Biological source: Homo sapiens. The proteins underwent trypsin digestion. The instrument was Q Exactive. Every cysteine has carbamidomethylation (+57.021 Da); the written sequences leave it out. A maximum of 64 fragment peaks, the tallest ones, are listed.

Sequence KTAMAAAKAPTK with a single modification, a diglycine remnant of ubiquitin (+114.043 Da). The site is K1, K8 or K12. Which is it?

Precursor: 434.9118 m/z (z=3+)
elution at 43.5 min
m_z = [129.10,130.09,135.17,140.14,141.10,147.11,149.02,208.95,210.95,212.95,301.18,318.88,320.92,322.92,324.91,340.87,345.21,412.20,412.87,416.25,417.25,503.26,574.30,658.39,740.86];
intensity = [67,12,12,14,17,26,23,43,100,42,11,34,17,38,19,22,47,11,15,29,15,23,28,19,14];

The observation of y1 at 147.11, y3 at 345.21 and y4 at 416.25 is consistent with K8 and inconsistent with K12. The assignment to K8 agrees with b5 at 503.26, b6 at 574.30 and y5 at 658.39, while the assignment to K1 does not. K8 is the modified position, so the peptide reads KTAMAAAK(+114.04)APTK.

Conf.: 99%
Assigned peaks: 129.10: y1-H2O | 130.09: y1-NH3 | 147.11: y1 | 301.18: b3 | 345.21: y3 | 416.25: y4 | 503.26: b5 | 574.30: b6 | 658.39: y5